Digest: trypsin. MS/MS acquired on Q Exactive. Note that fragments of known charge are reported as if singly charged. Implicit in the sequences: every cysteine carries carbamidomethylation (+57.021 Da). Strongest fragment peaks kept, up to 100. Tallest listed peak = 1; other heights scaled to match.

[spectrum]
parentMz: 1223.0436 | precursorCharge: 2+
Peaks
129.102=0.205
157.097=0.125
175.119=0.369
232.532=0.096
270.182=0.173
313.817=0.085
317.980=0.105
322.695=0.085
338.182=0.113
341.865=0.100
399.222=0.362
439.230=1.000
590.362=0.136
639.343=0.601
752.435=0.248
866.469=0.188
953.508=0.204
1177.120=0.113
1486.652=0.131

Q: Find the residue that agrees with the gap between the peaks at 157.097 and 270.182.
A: Taking the difference yields 113.085, in agreement with leucine or isoleucine (L/I), residue mass 113.084.

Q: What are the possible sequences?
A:
1) (carb)-LIEAEDNMNCQMSNITVTYR [90%]

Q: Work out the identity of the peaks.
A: 175.119 = y1, 338.182 = y2, 439.230 = y3, 639.343 = y5, 752.435 = y6, 866.469 = y7, 953.508 = y8, 1486.652 = y12, 157.097 = b1, 270.182 = b2, 399.222 = b3, 129.102 = a1